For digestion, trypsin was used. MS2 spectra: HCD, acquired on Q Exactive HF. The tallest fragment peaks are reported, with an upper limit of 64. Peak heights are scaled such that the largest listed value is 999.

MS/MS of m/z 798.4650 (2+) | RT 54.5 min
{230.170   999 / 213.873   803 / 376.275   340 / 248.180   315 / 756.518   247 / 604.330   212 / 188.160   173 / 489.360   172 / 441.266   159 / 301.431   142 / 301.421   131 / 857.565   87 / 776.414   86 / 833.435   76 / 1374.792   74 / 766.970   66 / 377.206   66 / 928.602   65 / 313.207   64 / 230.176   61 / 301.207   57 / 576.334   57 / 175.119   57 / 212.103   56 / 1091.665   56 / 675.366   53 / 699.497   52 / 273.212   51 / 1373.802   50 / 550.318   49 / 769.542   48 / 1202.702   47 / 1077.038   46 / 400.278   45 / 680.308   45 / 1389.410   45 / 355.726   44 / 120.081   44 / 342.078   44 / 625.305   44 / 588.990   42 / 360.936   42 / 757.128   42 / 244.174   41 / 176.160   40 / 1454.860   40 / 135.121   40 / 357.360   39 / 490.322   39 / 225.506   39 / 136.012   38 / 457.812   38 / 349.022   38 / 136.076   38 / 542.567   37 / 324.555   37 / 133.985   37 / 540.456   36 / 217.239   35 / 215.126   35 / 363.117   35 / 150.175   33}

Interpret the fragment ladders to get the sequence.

The precursor, m/z 798.4650 with charge state 2+, has neutral mass 1594.915 Da.

From a start of water plus a proton (19.018), the y ions read from the C-terminal end:
y1 376.275: +357.257 = K(+229.16)
y2 489.360: +113.085 = L/I
y4 699.497: +210.137 = a gap that may be L/I + P (this step gives no order)
y5 756.518: +57.021 = G
y6 857.565: +101.047 = T
y7 928.602: +71.037 = A
y8 1091.665: +163.063 = Y
Step from the last y ion to MH+: 504.26 = a gap that may be M(+15.99) + Q, after taking off the terminal +229.16 (this step gives no order)

Partial sequence: <gap 504.26>YATG<gap 210.137>LK(tmt). Read L as L or I.

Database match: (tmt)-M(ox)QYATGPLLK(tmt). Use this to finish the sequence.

- (tmt)-M(ox)Q: calculated 504.257, observed 504.26
- PL: calculated 210.137, observed 210.137
Calculated mass 1594.916 Da; observed 1594.915 Da.

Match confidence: 99%
Ions assigned:
  136.076 immonium Y
  230.170 tag ion
  376.275 y1+
  377.206 b1+
  441.266 b2-CH4SO+
  489.360 y2+
  604.330 b3-CH4SO+
  675.366 b4-CH4SO+
  699.497 y4+
  756.518 y5+
  776.414 b5-CH4SO+
  833.435 b6-CH4SO+
  857.565 y6+
  928.602 y7+
  1091.665 y8+
  1202.702 y9-NH3+